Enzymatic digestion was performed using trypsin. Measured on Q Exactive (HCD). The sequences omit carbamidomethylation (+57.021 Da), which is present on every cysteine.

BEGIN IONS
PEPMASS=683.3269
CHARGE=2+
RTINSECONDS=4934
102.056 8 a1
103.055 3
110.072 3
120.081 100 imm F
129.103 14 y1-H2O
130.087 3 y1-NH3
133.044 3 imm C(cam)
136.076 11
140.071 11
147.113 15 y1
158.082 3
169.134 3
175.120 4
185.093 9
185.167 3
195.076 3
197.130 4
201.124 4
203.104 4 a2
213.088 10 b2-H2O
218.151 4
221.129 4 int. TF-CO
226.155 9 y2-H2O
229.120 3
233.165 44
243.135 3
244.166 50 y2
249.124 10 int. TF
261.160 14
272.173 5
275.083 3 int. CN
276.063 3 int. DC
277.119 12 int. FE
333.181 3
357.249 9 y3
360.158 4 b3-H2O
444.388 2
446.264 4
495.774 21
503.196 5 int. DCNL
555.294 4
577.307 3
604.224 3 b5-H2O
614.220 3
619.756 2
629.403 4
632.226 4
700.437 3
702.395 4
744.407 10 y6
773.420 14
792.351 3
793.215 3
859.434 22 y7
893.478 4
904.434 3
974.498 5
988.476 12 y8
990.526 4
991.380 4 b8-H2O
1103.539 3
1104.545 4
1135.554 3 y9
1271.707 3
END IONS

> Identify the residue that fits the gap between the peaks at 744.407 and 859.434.
Peak-to-peak difference 115.027; matches aspartate (D), residue mass 115.027.

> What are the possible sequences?
ETFEDCNLLPK (confidence 0.99)

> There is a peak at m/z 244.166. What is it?
The ion at m/z 244.166 is y2, corresponding to the last 2 residues (PK), charge 1+.

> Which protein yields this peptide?
Asparagine synthetase [glutamine-hydrolyzing] (Asns, Q61024), residues 450 to 460.

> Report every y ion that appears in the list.
y1, y2, y3, y6, y7, y8 and y9.